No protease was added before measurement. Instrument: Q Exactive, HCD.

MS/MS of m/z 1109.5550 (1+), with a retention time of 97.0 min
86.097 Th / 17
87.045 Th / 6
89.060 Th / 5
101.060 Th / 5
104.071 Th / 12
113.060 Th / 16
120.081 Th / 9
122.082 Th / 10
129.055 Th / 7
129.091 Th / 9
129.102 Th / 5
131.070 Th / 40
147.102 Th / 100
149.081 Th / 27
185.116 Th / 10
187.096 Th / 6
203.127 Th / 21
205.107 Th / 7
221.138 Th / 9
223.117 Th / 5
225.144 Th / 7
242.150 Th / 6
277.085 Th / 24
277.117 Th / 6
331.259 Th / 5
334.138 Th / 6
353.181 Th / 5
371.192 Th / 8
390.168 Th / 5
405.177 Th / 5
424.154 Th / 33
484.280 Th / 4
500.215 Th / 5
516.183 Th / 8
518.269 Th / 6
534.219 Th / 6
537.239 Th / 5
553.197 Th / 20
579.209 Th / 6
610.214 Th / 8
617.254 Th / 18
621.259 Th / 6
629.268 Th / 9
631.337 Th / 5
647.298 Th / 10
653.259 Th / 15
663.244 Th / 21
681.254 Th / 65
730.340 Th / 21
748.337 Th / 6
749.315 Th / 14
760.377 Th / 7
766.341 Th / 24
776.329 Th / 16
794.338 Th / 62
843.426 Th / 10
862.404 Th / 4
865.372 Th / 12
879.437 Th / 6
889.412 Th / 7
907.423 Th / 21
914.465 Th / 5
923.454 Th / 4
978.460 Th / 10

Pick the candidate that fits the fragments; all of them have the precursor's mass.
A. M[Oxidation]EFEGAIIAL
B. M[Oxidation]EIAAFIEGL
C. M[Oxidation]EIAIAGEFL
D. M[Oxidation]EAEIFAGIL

Best fit: A

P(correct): 99%
Assignments: 277.09 (b2), 424.15 (b3), 553.20 (b4), 610.21 (b5), 681.25 (b6), 794.34 (b7), 907.42 (b8), 978.46 (b9), 617.25 (b6-CH4SO), 663.24 (b6-H2O), 730.34 (b7-CH4SO), 776.33 (b7-H2O), 843.43 (b8-CH4SO), 889.41 (b8-H2O), 914.47 (b9-CH4SO), 653.26 (a6), 766.34 (a7), 242.15 (GAI internal), 334.14 (FEG internal), 371.19 (EGAI internal), 405.18 (FEGA internal), 86.10 (immonium L/I), 120.08 (immonium F)